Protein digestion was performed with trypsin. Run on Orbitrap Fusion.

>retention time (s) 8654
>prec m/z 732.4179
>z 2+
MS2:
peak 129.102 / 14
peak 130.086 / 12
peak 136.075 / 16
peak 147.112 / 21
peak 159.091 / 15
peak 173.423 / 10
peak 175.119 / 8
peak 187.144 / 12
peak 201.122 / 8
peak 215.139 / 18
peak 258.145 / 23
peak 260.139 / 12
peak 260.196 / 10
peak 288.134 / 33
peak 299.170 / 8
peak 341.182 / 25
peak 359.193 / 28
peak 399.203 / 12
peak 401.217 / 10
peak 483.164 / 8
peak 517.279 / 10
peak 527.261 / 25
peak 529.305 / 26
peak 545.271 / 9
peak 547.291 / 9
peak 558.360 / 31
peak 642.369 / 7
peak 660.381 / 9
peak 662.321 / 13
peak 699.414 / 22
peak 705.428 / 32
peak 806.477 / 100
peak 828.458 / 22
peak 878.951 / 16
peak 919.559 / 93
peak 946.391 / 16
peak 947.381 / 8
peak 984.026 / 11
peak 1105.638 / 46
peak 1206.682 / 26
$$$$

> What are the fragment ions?
806.48 y7 | 919.56 y8 | 1105.64 y9 | 288.13 internal TW | 705.43 y6 | 558.36 y5 | 359.19 b4 | 1206.68 y10 | 527.26 b5-H2O | 341.18 b4-H2O | 258.15 b3 | 147.11 y1 | 215.14 internal IT | 159.09 imm W | 129.10 y1-H2O | 130.09 y1-NH3 | 260.14 internal TW-CO | 187.14 internal IT-CO | 517.28 a5 | 260.20 y2 | 401.22 internal ITW | 545.27 b5 | 299.17 internal GQL

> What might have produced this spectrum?
SGITWLTFGQLIK 99%

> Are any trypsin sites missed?
None were missed.